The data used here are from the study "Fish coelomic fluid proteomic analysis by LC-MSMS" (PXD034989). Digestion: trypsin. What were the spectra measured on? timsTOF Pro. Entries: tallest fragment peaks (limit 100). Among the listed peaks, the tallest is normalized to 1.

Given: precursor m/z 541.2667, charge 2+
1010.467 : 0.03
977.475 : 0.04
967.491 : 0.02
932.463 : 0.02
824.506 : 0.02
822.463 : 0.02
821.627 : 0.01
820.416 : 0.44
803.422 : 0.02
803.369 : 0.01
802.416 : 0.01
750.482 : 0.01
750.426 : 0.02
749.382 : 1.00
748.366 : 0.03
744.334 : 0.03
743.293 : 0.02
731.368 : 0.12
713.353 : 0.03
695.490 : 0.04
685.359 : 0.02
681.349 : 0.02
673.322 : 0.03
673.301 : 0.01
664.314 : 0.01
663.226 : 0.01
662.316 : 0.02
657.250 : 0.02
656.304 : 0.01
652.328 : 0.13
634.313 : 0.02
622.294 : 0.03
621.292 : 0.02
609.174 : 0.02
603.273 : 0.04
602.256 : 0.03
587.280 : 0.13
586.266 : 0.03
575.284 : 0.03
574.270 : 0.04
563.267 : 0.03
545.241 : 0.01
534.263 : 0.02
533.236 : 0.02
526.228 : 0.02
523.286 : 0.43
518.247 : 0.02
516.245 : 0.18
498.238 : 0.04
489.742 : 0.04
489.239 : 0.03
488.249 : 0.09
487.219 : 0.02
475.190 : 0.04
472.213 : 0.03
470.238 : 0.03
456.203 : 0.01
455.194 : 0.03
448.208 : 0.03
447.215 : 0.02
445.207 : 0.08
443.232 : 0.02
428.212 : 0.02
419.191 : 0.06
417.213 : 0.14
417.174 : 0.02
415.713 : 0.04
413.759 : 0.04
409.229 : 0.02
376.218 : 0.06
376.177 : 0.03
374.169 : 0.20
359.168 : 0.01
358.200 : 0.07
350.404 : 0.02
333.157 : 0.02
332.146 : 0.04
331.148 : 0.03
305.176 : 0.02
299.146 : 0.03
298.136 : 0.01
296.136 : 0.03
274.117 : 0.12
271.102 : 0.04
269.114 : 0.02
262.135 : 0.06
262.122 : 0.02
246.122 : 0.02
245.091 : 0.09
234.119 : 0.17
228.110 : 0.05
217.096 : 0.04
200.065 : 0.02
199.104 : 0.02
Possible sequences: {"NFAPEFATGK": "high"}
Modifications: none | Formula: C50H72N12O15 | Calculated monoisotopic mass: 1080.5240 Da | Precursor error: -4.8 ppm | Matched intensity: 53% | Bond coverage: 6 of 9 | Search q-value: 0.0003
Labelled peaks:
ion	m/z
a2	234.119
b2-NH3	245.091
b2	262.122
b3	333.157
int(PEF)	374.169
y4	376.218
int(FAPE)	445.207
y5	523.286
int(PEFATG)	603.273
y6-H2O	634.313
y6	652.328
y7-H2O	731.368
y7	749.382
y8-H2O	802.416
y8	820.416
y9	967.491